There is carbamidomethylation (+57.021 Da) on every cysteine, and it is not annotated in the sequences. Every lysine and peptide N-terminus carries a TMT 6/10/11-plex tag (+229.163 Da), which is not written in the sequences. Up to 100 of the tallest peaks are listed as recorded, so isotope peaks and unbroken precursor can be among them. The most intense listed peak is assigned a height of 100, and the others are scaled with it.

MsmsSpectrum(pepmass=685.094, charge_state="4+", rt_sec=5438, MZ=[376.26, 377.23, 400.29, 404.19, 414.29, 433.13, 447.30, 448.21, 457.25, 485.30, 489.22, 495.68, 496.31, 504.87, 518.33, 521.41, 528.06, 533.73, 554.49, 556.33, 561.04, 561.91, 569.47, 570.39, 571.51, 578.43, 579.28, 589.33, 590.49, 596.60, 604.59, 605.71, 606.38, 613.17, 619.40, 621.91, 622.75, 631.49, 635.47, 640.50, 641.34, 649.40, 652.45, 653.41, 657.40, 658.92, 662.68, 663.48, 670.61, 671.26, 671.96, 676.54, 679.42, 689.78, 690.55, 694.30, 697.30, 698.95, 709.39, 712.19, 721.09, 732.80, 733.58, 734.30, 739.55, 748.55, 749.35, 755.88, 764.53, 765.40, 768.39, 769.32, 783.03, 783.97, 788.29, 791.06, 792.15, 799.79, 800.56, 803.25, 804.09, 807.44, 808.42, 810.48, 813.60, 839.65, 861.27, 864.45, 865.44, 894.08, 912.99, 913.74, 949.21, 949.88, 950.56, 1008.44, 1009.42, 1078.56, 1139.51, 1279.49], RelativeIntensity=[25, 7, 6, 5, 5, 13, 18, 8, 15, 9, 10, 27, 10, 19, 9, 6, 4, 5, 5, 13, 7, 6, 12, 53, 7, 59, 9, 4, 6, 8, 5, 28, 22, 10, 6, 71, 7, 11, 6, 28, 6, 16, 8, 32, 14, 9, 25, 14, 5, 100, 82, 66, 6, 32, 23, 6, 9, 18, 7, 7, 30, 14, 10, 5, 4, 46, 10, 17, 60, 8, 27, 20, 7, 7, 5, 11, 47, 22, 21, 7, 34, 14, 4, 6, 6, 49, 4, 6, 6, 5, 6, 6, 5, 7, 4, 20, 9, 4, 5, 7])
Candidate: VSYDLGSGMASVVSNQNHNDGK (0.99)
Elemental formula: C109[13C]8H187N31[15N]2O40S | Monoisotopic mass: 2736.3543 Da | Protein match: Laminin subunit alpha-2 (LAMA2, P24043) | Location: 2400-2421 | Neutral mass: 2736.347 Da | Stretches of unproven order: S2-L5, M9-A10, N15-H18, N19-G21
Assignments:
376.26 → y1
662.68 → y4
578.43 → y8++
621.91 → y9++
721.09 → y11++
764.53 → y12++
894.08 → y15++
596.60 → y15+++
804.09 → y21+++
807.44 → b5
864.45 → b6
1008.44 → b8
649.40 → b11++
698.95 → b12++
748.55 → b13++
792.15 → b14++
640.50 → b11-H2O++
799.79 → y5 or y13++
377.23 → y1 isotope
663.48 → y4 isotope
808.42 → b5 isotope
1009.42 → b8 isotope

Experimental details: Sample from Homo sapiens. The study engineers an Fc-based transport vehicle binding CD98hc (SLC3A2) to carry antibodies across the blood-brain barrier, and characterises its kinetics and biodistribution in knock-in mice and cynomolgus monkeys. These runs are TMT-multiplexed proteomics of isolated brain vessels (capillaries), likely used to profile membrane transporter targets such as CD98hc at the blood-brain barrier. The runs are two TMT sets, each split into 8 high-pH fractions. Brain capillaries lysed in DDM buffer, sonicated, reduced/alkylated, TCA-precipitated, LysC/trypsin digested, TMT 10-plex labelled, pooled, high-pH reversed-phase fractionated into 8 fractions; LC-MS2/MS3 on Orbitrap Fusion. Peptides were generated by digestion with trypsin. Acquisition details: instrument Orbitrap Fusion, fragmentation CID. The fragment scans are low resolution (about ±0.5 m/z).